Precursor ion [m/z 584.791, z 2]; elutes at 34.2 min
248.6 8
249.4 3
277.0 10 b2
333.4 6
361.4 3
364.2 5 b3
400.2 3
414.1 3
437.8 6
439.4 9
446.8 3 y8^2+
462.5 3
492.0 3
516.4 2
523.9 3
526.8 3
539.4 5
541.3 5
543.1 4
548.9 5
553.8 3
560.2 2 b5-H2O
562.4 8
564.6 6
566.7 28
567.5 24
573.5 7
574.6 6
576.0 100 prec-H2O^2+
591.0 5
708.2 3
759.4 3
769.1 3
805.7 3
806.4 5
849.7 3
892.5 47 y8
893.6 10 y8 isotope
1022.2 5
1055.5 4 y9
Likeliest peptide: LYSTIEEADK (confidence 0.99)
PTMs: none
Elemental formula: C51H81N11O20
Calculated mass: 1167.5659 Da
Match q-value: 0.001
From protein: Isoleucine--tRNA ligase (ileS, A0A1M6B3W7)
Precursor neutral mass: 1167.567 Da
Order not shown by the fragments: T4-K10

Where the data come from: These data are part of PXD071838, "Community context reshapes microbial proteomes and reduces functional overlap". Enzyme used for proteolysis: trypsin. Fragmentation: CID. Expect fragment mass errors of up to 0.5 m/z.